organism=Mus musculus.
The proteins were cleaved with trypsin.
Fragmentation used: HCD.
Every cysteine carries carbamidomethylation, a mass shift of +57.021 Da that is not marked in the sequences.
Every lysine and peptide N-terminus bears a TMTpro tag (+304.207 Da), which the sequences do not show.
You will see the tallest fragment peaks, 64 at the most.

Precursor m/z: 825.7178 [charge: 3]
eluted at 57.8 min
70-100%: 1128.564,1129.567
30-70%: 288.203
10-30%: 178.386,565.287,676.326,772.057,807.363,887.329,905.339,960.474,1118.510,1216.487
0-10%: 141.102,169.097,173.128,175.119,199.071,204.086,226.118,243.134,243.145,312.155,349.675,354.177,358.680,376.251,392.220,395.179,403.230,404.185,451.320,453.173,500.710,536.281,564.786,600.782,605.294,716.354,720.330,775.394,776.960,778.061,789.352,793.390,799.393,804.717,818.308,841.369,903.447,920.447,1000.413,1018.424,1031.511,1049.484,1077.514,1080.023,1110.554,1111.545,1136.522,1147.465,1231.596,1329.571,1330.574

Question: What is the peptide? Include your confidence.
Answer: ACS[Phospho]DSLESIPAGQVASDDLR
Confidence in the match: high, 99%
Competing matches: none

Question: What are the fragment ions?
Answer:
internal-PA-CO 141.102
internal-PA 169.097
y1 175.119
internal-PAG 226.118
internal-LE 243.134
y2 288.203
internal-PAGQ 354.177
b1 376.251
y3 403.230
b2 536.281
y11^2 564.786
y5 605.294
y6 676.326
b4-H3PO4 720.330
y7 775.394
b5-H3PO4 807.363
b4 818.308
b5-H2O 887.329
y8 903.447
b5 905.339
b6-H3PO4 920.447
y9 960.474
b6-H2O 1000.413
b6 1018.424
y10 1031.511
b7-H3PO4 1049.484
y11-H2O 1110.554
y11-NH3 1111.545
y11 1128.564
y11+i 1129.567
b8-H3PO4 1136.522
b7 1147.465
b8-H2O 1216.487
b9-H2O 1329.571
b9-H2O+i 1330.574

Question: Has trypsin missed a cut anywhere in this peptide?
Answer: Zero missed sites.

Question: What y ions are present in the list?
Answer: y1, y2, y3, y5, y6, y7, y8, y9, y10 and y11.

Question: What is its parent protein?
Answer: Nischarin (Nisch, Q80TM9), residues 541 to 560.